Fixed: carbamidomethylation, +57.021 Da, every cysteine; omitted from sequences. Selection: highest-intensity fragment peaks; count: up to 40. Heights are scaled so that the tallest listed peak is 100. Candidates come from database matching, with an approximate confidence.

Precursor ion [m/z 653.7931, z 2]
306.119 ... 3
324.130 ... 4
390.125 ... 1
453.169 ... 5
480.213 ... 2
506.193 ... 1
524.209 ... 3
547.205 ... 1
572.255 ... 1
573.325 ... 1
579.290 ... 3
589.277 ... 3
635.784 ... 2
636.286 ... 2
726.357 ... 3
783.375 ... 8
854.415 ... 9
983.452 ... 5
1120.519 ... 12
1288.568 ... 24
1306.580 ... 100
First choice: EGHEAGFVSMSR
Match confidence: 99%
Mods: none; Monoisotopic mass: 1305.5772 Da; Explained intensity: 82%; Bond coverage: 7 of 11; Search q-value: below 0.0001; Protein match: Dehydrodolichyl diphosphate synthase complex subunit RER2 (RER2, P35196); Protein's organism: Saccharomyces cerevisiae; Observed mass: 1305.572 Da
Peak labels:
b3-H2O	306.119
b3	324.130
b4	453.169
b5-H2O	506.193
b5	524.209
y5	579.290
y11++	589.277
y6	726.357
y7	783.375
y8	854.415
y9	983.452
y10	1120.519
precursor	1306.580

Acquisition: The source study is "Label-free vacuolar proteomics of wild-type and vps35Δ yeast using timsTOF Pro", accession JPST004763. This sample is of Saccharomyces cerevisiae origin. Vacuoles were isolated from wild-type and vps35 deletion Saccharomyces cerevisiae grown to stationary phase and analysed by label-free proteomics. The aim was to identify retromer cargoes that accumulate in vacuoles when the retromer subunit Vps35 is missing. Proteolysis: trypsin. Acquisition instrument: timsTOF Pro.